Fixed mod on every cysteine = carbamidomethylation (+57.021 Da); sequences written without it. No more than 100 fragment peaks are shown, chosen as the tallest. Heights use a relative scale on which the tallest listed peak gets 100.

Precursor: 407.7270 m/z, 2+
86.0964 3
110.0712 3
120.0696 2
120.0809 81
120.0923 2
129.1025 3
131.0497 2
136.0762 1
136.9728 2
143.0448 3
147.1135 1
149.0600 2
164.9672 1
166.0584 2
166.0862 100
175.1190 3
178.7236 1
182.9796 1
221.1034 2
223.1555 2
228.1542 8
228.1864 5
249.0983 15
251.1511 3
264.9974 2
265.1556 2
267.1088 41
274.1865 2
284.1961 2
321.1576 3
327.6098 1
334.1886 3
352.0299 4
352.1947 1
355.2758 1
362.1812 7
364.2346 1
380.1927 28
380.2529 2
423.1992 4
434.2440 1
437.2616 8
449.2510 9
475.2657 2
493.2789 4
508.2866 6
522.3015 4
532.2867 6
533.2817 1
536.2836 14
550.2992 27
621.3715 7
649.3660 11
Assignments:
ion	m/z
y1	166.0862
y2	265.1556
b2	267.1088
b3	380.1927
b4	493.2789
b5	550.2992
b6	649.3660
b2-H2O	249.0983
b3-H2O	362.1812
b4-H2O	475.2657
b5-H2O	532.2867
a3	352.1947
a5	522.3015
a6	621.3715
HI-CO internal	223.1555
HI internal	251.1511
IIG internal	284.1961
HII internal	364.2346
imm L/I	86.0964
imm H	110.0712
imm F	120.0809
Putative peptide: EHIIGVF
Assignment confidence: very likely
PTMs: none | Formula: C39H59N9O10 | Calculated mass: 813.4385 Da | Mass error: +1.2 ppm | Share of listed intensity explained: 77% | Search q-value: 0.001 | Source protein: Jacalin-type lectin domain-containing protein (A0A3Q2GVZ5) | Species: Equus caballus | Cleavage: one end was not made by the enzyme | Order taken from the database: E1-H2

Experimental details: Material from Equus caballus was analysed. Recorded for this sample: material: spermatozoa (semen pellet). The proteins underwent trypsin digestion. Acquired on Q Exactive HF with HCD.